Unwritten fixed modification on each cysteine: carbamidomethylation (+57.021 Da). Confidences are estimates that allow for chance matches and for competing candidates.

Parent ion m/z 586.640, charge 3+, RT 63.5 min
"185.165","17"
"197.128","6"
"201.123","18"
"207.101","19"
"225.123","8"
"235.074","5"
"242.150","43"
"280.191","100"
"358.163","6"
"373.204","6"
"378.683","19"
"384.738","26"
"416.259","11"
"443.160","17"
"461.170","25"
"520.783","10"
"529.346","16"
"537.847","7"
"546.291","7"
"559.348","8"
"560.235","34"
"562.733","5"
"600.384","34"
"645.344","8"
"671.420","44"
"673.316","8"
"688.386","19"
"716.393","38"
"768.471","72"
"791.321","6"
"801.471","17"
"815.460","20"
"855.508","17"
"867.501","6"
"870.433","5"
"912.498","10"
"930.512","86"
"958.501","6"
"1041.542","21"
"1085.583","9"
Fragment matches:
| m/z | ion |
|---|---|
| 416.26 | y3 |
| 529.35 | y4 |
| 600.38 | y5 |
| 671.42 | y6 |
| 768.47 | y7 |
| 384.74 | y7++ |
| 855.51 | y8 |
| 1085.58 | y10 |
| 461.17 | b4 |
| 560.24 | b5 |
| 673.32 | b6 |
| 443.16 | b4-H2O |
Top hit: (+42.01)-EASMVITESPAALQLR
ID confidence: 99%
Theoretical neutral mass: 1756.9029 Da
Intensity explained: 37%
Cleavages seen: 9 of 15
Protein match: Stomatin (STOM, P27105)
Species: Homo sapiens
Measured neutral mass: 1756.898 Da
Order not shown by the fragments: E1-M4, T7-E8, Q14-R16

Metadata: This one is from Homo sapiens. Experimental condition: material: exosomes (extracellular vesicles) from AML blasts; clinical group: acute myeloid leukemia; method: LC-MS/MS, Q Exactive. The digest was prepared with trypsin. Ion dissociation was performed by HCD.